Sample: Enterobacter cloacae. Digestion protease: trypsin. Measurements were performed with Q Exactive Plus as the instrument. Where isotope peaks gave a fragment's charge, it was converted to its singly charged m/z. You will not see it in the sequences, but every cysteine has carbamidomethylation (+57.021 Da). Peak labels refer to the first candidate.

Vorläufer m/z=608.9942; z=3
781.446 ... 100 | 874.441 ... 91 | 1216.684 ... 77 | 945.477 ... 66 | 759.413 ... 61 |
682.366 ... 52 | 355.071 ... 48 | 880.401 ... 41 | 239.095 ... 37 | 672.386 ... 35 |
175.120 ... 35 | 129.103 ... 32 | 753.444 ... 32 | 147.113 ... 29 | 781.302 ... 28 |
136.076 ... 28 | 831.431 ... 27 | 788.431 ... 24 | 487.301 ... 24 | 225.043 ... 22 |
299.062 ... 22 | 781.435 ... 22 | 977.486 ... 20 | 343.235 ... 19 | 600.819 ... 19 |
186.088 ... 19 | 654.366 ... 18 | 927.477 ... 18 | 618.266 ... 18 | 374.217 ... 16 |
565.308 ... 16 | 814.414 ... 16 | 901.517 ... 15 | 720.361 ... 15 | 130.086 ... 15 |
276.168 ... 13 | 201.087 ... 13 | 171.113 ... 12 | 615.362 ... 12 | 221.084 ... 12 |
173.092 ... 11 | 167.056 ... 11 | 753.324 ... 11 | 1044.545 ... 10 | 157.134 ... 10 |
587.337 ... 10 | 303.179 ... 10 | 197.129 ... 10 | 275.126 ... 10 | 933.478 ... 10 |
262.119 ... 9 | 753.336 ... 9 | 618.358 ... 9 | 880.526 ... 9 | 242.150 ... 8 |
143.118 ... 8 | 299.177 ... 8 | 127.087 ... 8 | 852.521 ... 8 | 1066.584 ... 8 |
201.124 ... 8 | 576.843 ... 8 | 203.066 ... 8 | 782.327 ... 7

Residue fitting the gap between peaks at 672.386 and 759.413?
The difference is 87.027, which corresponds to serine (S), residue mass 87.032.

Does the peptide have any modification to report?
No reportable modification.

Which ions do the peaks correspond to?
y8 874.441
y9 945.477
y7 759.413
b7 682.366
y6 672.386
y1 175.120
a8 753.444
y4 487.301
b8 781.435
a7 654.366
y9-H2O 927.477
y3 374.217
y5 615.362
y10 1044.545
y2 303.179
internal GQL 299.177

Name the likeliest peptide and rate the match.
#1 GNARPSVVVADSGQLAQR [99%]

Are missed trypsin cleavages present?
None were missed.

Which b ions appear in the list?
b7 and b8.

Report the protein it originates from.
Lipopolysaccharide export system permease protein LptF (DP202_07915, A0A156BI71), residues 181 to 198 (shared; other genes: 2).